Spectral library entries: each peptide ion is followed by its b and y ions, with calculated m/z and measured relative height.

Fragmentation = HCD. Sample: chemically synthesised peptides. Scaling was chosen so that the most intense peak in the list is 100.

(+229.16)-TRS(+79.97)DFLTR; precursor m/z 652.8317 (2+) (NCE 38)
mass_to_charge=175.119 I=100 assignment=y1
mass_to_charge=276.167 I=10 assignment=y2
mass_to_charge=331.218 I=10 assignment=b1
mass_to_charge=385.176 I=6 assignment=b4 2+
mass_to_charge=389.251 I=8 assignment=y3
mass_to_charge=458.710 I=4 assignment=b5 2+
mass_to_charge=487.319 I=14 assignment=b2
mass_to_charge=536.319 I=72 assignment=y4
mass_to_charge=651.346 I=14 assignment=y5
mass_to_charge=769.344 I=4 assignment=b4

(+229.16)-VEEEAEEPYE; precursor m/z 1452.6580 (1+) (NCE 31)
mass_to_charge=311.124 I=7 assignment=y2
mass_to_charge=329.239 I=26 assignment=b1
mass_to_charge=408.177 I=13 assignment=y3
mass_to_charge=458.281 I=29 assignment=b2
mass_to_charge=537.219 I=2 assignment=y4
mass_to_charge=587.324 I=32 assignment=b3
mass_to_charge=716.366 I=63 assignment=b4
mass_to_charge=787.404 I=48 assignment=b5
mass_to_charge=916.446 I=90 assignment=b6
mass_to_charge=1045.489 I=100 assignment=b7
mass_to_charge=1142.542 I=6 assignment=b8
mass_to_charge=1305.605 I=4 assignment=b9

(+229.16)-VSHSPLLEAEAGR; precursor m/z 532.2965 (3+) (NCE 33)
mass_to_charge=175.119 I=7 assignment=y1
mass_to_charge=232.140 I=6 assignment=y2
mass_to_charge=277.168 I=52 assignment=b3 2+
mass_to_charge=303.178 I=24 assignment=y3
mass_to_charge=320.684 I=83 assignment=b4 2+
mass_to_charge=329.239 I=9 assignment=b1
mass_to_charge=369.211 I=41 assignment=b5 2+
mass_to_charge=373.196 I=2 assignment=y7 2+
mass_to_charge=416.271 I=22 assignment=b2
mass_to_charge=425.753 I=94 assignment=b6 2+
mass_to_charge=432.220 I=21 assignment=y4
mass_to_charge=478.264 I=48 assignment=y9 2+
mass_to_charge=482.295 I=17 assignment=b7 2+
mass_to_charge=503.257 I=65 assignment=y5
mass_to_charge=521.780 I=5 assignment=y10 2+
mass_to_charge=546.816 I=17 assignment=b8 2+
mass_to_charge=553.330 I=44 assignment=b3
mass_to_charge=582.335 I=6 assignment=b9 2+
mass_to_charge=632.300 I=97 assignment=y6
mass_to_charge=640.362 I=78 assignment=b4
mass_to_charge=646.856 I=1 assignment=b10 2+
mass_to_charge=710.885 I=1 assignment=b12 2+
mass_to_charge=745.384 I=100 assignment=y7
mass_to_charge=850.498 I=4 assignment=b6
mass_to_charge=858.468 I=26 assignment=y8
mass_to_charge=955.521 I=34 assignment=y9
mass_to_charge=1042.553 I=3 assignment=y10

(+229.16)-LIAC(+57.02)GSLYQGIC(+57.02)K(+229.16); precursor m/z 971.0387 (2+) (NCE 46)
mass_to_charge=343.254 I=100 assignment=b1
mass_to_charge=376.276 I=25 assignment=y1
mass_to_charge=456.338 I=41 assignment=b2
mass_to_charge=527.375 I=18 assignment=b3
mass_to_charge=536.306 I=18 assignment=y2
mass_to_charge=649.390 I=3 assignment=y3
mass_to_charge=687.406 I=10 assignment=b4
mass_to_charge=706.412 I=7 assignment=y4
mass_to_charge=744.428 I=12 assignment=b5
mass_to_charge=831.460 I=18 assignment=b6
mass_to_charge=834.471 I=2 assignment=y5
mass_to_charge=944.544 I=4 assignment=b7
mass_to_charge=1107.607 I=3 assignment=b8

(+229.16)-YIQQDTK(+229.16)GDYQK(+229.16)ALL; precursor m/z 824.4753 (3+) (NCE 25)
mass_to_charge=393.234 I=10 assignment=b1
mass_to_charge=668.387 I=10 assignment=b7 2+
mass_to_charge=754.411 I=70 assignment=b9 2+
mass_to_charge=797.982 I=100 assignment=y10 2+
mass_to_charge=877.462 I=40 assignment=b5
mass_to_charge=964.603 I=30 assignment=y6
mass_to_charge=983.554 I=10 assignment=y13 2+
mass_to_charge=1040.096 I=10 assignment=y14 2+